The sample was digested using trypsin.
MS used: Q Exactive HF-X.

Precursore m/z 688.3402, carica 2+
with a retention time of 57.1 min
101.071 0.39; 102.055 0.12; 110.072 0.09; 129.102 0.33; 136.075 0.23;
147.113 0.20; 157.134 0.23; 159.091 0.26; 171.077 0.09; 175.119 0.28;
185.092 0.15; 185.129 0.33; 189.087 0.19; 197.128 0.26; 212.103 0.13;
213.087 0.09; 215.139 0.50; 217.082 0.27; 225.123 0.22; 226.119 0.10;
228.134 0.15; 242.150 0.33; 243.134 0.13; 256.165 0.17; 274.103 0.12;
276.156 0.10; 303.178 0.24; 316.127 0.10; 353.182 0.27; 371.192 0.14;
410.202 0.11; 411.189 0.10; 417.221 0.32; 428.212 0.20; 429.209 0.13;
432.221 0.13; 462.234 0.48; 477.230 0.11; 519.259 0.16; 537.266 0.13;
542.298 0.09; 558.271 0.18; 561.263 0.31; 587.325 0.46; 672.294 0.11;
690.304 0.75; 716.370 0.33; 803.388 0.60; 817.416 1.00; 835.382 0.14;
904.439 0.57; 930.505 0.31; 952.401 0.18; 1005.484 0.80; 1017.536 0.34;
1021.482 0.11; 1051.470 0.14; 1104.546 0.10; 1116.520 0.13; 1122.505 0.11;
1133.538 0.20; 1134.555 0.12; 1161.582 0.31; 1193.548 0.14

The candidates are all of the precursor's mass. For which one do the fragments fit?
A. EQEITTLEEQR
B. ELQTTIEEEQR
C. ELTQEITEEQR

B: ELQTTIEEEQR.

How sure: very strong
Annotation: 101.071 (imm. Q), 102.055 (a1), 175.119 (y1), 215.139 (a2), 225.123 (b2-H2O), 243.134 (b2), 303.178 (y2), 353.182 (b3-H2O), 371.192 (b3), 432.221 (y3), 558.271 (y9-H2O^2+), 561.263 (y4), 672.294 (y5-H2O), 690.304 (y5), 803.388 (y6), 904.439 (y7), 1005.484 (y8), 1116.520 (y9-NH3), 1133.538 (y9)